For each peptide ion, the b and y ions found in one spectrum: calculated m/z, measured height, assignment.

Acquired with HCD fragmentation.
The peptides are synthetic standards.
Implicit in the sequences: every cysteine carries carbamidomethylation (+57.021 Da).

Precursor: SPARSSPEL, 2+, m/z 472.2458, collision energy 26
812.390 | 100 <b8>
586.294 | 74 <b6>
406.698 | 70 <b8²⁺>
132.102 | 46 <y1>
342.177 | 34 <b7²⁺>
358.197 | 30 <y3>
428.730 | 20 <y8²⁺>
759.400 | 17 <y7>
293.651 | 10 <b6²⁺>
185.092 | 9 <b2>
499.262 | 7 <b5>
412.230 | 5 <b4>
688.362 | 3 <y6>
256.129 | 2 <b3>
445.229 | 2 <y4>
856.452 | 2 <y8>
261.145 | 1 <y2>

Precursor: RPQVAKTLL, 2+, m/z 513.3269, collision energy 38
680.420 | 100 <b6>
552.325 | 62 <b5>
391.238 | 49 <b7²⁺>
781.468 | 25 <b7>
481.288 | 22 <b4>
245.186 | 20 <y2>
447.780 | 12 <b8²⁺>
132.102 | 9 <y1>
254.161 | 6 <b2>
894.552 | 4 <b8>
241.148 | 2 <b4²⁺>

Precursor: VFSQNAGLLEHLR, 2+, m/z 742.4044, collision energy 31
837.494 | 100 <y7>
1022.574 | 70 <y9>
908.531 | 58 <y8>
1237.665 | 48 <y11>
667.389 | 46 <y5>
247.144 | 40 <b2>
425.262 | 35 <y3>
554.305 | 34 <y4>
175.119 | 23 <y1>
619.336 | 22 <y11²⁺>
780.473 | 18 <y6>
1150.633 | 16 <y10>
288.203 | 15 <y2>
692.870 | 14 <y12²⁺>
334.176 | 9 <b3>
511.791 | 5 <y9²⁺>
575.820 | 5 <y10²⁺>
647.315 | 4 <b6>
1384.733 | 3 <y12>
419.251 | 2 <y7²⁺>
454.769 | 2 <y8²⁺>
462.235 | 2 <b4>
1196.606 | 2 <b11>

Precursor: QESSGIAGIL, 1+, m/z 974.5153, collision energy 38
258.108 | 100 <b2>
489.194 | 41 <b5>
345.140 | 33 <b3>
602.278 | 10 <b6>
245.186 | 8 <y2>
432.173 | 8 <b4>
730.337 | 6 <b8>
673.315 | 4 <b7>
132.102 | 2 <y1>

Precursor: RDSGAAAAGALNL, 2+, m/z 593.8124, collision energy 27
828.396 | 100 <b10>
941.480 | 71 <b11>
379.183 | 60 <b9²⁺>
414.702 | 60 <b10²⁺>
246.145 | 55 <y2>
757.359 | 35 <b9>
700.337 | 30 <b8>
629.300 | 28 <b7>
471.244 | 16 <b11²⁺>
350.672 | 13 <b8²⁺>
359.229 | 13 <y3>
558.263 | 11 <b6>
1055.523 | 8 <b12>
132.102 | 5 <y1>
487.226 | 5 <b5>
528.265 | 5 <b12²⁺>
315.154 | 4 <b7²⁺>

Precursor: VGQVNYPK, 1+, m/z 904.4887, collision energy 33
285.156 | 100 <b3>
244.166 | 82 <y2>
661.330 | 64 <b6>
407.229 | 52 <y3>
521.272 | 52 <y4>
498.267 | 30 <b5>
384.224 | 23 <b4>
620.340 | 19 <y5>
147.113 | 9 <y1>
805.420 | 9 <y7>

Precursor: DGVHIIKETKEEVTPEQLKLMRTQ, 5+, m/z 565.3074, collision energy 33
622.345 | 100 <y10²⁺>
147.076 | 51 <y1>
648.350 | 39 <y5>
535.266 | 23 <y4>
415.232 | 21 <y10³⁺>
672.869 | 21 <y11²⁺>
776.445 | 19 <y6>
522.267 | 18 <b5>
409.183 | 17 <b4>
573.819 | 13 <y9²⁺>
509.297 | 9 <y8²⁺>
635.351 | 9 <b6>
690.362 | 9 <b12²⁺>
404.225 | 7 <y3>
889.529 | 7 <y7>
527.282 | 6 <b14³⁺>
173.056 | 5 <b2>
388.726 | 5 <y6²⁺>
687.361 | 5 <y17³⁺>
722.403 | 5 <y12²⁺>
739.896 | 5 <b13²⁺>
790.420 | 5 <b14²⁺>
445.268 | 4 <y7²⁺>
559.633 | 4 <b15³⁺>
730.060 | 4 <y18³⁺>
851.446 | 4 <y14²⁺>
248.124 | 3 <y2>
448.915 | 3 <y11³⁺>
625.841 | 3 <b11²⁺>
644.347 | 3 <y16³⁺>
645.334 | 3 <b17³⁺>
805.449 | 3 <y20³⁺>
1017.587 | 3 <y8>
272.124 | 2 <b3>
324.679 | 2 <y5²⁺>
446.748 | 2 <b8²⁺>
460.577 | 2 <b12³⁺>
493.600 | 2 <b13³⁺>
497.272 | 2 <b9²⁺>
561.319 | 2 <b10²⁺>
610.664 | 2 <y15³⁺>
786.924 | 2 <y13²⁺>

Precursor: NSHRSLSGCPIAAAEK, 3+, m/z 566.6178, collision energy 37
699.404 | 100 <y7>
489.267 | 87 <y5>
418.230 | 36 <y4>
500.225 | 33 <b9²⁺>
147.113 | 32 <y1>
347.193 | 32 <y3>
350.205 | 32 <y7²⁺>
602.351 | 31 <y6>
839.412 | 27 <b8>
999.443 | 21 <b9>
276.155 | 20 <y2>
420.210 | 16 <b8²⁺>
348.183 | 13 <b6²⁺>
695.358 | 13 <b6>
605.293 | 12 <b11²⁺>
582.274 | 11 <b5>
291.641 | 10 <b5²⁺>
391.699 | 10 <b7²⁺>
548.751 | 10 <b10²⁺>
495.242 | 9 <b4>
640.812 | 9 <b12²⁺>
748.886 | 8 <y14²⁺>
782.390 | 8 <b7>
202.082 | 7 <b2>
680.356 | 6 <y13²⁺>
916.456 | 5 <y9>
248.125 | 4 <b4²⁺>
792.402 | 4 <y15²⁺>
859.434 | 4 <y8>
1003.488 | 3 <y10>
339.141 | 2 <b3>
676.330 | 2 <b13²⁺>
776.370 | 2 <b15²⁺>

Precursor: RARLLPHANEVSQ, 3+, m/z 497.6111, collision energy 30
579.828 | 100 <b10²⁺>
629.362 | 41 <b11²⁺>
234.108 | 28 <y2>
672.878 | 23 <b12²⁺>
147.076 | 21 <y1>
515.307 | 9 <b9²⁺>
422.767 | 5 <b7²⁺>
458.285 | 4 <b8²⁺>

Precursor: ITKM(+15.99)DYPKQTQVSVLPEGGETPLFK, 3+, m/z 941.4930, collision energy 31
1074.547 | 100 <y10>
537.777 | 34 <y10²⁺>
504.318 | 28 <y4>
768.360 | 19 <b6>
1187.631 | 19 <y11>
848.451 | 17 <y8>
818.424 | 14 <b14²⁺>
768.890 | 13 <b13²⁺>
874.966 | 10 <b15²⁺>
725.374 | 9 <b12²⁺>
1373.731 | 9 <y13>
594.319 | 8 <y11²⁺>
294.181 | 7 <y2>
977.494 | 7 <y9>
605.366 | 6 <y5>
675.840 | 6 <b11²⁺>
605.296 | 5 <b5>
1286.699 | 5 <y12>
215.139 | 4 <b2>
791.430 | 4 <y7>
343.234 | 3 <b3>
1472.800 | 3 <y14>
147.113 | 2 <y1>
611.810 | 2 <b10²⁺>
734.408 | 2 <y6>
736.903 | 2 <y14²⁺>
851.457 | 2 <y16²⁺>
1028.060 | 2 <y19²⁺>
1121.566 | 2 <b9>
1350.672 | 2 <b11>
1635.841 | 2 <b14>
407.265 | 1 <y3>
490.269 | 1 <b4>
497.257 | 1 <b8²⁺>
643.853 | 1 <y12²⁺>
993.507 | 1 <b8>
1109.591 | 1 <y20²⁺>
1222.614 | 1 <b10>
1449.741 | 1 <b12>
1748.925 | 1 <b15>

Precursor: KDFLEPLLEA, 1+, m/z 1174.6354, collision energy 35
633.324 | 100 <b5>
542.318 | 68 <y5>
956.545 | 36 <b8>
843.461 | 34 <b7>
244.129 | 25 <b2>
504.282 | 24 <b4>
332.182 | 18 <y3>
391.198 | 18 <b3>
1085.588 | 18 <b9>
730.377 | 12 <b6>
671.361 | 6 <y6>
219.098 | 4 <y2>
445.266 | 3 <y4>

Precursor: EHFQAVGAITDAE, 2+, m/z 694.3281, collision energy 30
840.400 | 100 <b8>
219.098 | 56 <y2>
712.341 | 51 <b6>
148.060 | 40 <y1>
953.484 | 40 <b9>
613.273 | 38 <b5>
420.704 | 25 <b8²⁺>
435.172 | 23 <y4>
769.363 | 23 <b7>
334.124 | 14 <y3>
542.236 | 14 <b4>
1169.559 | 13 <b11>
267.109 | 12 <b2>
477.246 | 11 <b9²⁺>
585.283 | 11 <b11²⁺>
527.769 | 8 <b10²⁺>
1054.532 | 8 <b10>
414.177 | 7 <b3>
548.256 | 7 <y5>
385.185 | 6 <b7²⁺>
676.315 | 4 <y7>
1240.596 | 4 <b12>
620.801 | 2 <b12²⁺>